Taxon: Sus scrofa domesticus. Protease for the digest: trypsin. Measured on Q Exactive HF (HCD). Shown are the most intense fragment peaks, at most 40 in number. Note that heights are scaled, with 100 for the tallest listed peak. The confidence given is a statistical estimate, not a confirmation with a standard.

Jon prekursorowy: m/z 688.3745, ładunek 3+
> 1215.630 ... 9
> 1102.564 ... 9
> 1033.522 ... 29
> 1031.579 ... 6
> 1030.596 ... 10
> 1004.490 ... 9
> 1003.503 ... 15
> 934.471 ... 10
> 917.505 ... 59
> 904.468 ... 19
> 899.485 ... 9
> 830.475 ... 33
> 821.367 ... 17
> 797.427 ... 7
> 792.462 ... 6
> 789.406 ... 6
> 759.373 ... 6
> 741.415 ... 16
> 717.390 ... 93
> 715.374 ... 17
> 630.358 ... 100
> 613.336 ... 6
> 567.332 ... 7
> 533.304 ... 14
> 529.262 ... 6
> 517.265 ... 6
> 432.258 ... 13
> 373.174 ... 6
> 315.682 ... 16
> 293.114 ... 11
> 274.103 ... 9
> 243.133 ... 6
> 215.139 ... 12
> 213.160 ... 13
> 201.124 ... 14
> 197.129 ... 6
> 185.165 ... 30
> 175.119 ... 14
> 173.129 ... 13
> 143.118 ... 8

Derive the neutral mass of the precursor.
Multiplying (m/z − 1.00728) by 3 gives a neutral mass of 2062.102 Da.

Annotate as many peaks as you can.
173.129 -> int IS-CO, 175.119 -> y1, 185.165 -> a2, 201.124 -> int IS, 213.160 -> b2, 215.139 -> int EI-CO, 243.133 -> int EI, 293.114 -> int YE, 315.682 -> y6 2+, 373.174 -> int DKE, 432.258 -> y4, 517.265 -> b9 2+, 533.304 -> y5, 613.336 -> y6-NH3, 630.358 -> y6, 717.390 -> y7, 741.415 -> b7, 830.475 -> y8, 917.505 -> y9, 1030.596 -> y10, 1033.522 -> b9, 1215.630 -> b11-H2O

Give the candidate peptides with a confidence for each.
VIDKEGVYEISLSPTGISR (0.99)

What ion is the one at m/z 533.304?
That peak, m/z 533.304, is y5: the last 5 residues (TGISR), charge 1+.

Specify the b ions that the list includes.
b2, b7 and b9.

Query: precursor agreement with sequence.
The theoretical m/z is 688.3722, which gives an error of +3.4 ppm.

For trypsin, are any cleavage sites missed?
No cut occurred after K4, so the count is 1.